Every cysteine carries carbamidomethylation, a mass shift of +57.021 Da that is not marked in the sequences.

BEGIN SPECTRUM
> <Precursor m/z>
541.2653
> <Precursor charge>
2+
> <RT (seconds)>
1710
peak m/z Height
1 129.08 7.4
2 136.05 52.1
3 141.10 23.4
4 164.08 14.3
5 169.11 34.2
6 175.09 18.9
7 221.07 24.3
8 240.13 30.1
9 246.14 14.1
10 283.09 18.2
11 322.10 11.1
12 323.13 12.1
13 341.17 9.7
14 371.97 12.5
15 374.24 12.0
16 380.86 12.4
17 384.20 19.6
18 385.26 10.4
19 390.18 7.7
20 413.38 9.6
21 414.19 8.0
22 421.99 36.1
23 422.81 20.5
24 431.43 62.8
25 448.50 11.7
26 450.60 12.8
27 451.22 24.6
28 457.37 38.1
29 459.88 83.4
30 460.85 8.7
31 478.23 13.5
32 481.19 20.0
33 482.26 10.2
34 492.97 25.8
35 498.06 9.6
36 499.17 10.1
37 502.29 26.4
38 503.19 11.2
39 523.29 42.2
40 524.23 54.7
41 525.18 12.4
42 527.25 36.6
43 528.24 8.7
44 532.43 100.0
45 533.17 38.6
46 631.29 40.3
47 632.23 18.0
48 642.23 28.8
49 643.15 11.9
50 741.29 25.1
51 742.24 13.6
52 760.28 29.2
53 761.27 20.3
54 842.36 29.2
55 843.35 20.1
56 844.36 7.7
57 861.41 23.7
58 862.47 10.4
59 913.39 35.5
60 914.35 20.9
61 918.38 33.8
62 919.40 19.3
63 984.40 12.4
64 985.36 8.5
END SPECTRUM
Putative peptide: YGTEEQKAR (prob. 0.99)
PTMs: none
Elemental formula: C45H72N14O17
Calculated monoisotopic mass: 1080.5200 Da
Mass error: -3.6 ppm
Share of listed intensity explained: 39%
Cleavages seen: 8 of 8
Neutral mass: 1080.516 Da
Matched peaks:
  175.09 y1
  221.07 b2
  246.14 y2
  322.10 b3
  374.24 y3
  380.86 y6++
  431.43 y7++
  451.22 b4
  459.88 y8++
  502.29 y4
  503.19 y4 isotope
  532.43 precursor-H2O++
  631.29 y5
  632.23 y5 isotope
  760.28 y6
  861.41 y7
  862.47 y7 isotope
  918.38 y8
  919.40 y8 isotope

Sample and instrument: Source species: Mus musculus. Sample conditions: material: foetal testis; time: embryonic day 16.5; genotype: Spocd1 HA-tagged (Spocd1HA/+); treatment: benzonase; extract: anti-HA immunoprecipitation. Proteins were proteolysed with trypsin. Mass spectrometer: Orbitrap Fusion Lumos. Fragmentation method: HCD. Fragment masses are of low resolution, good to about 0.5 m/z.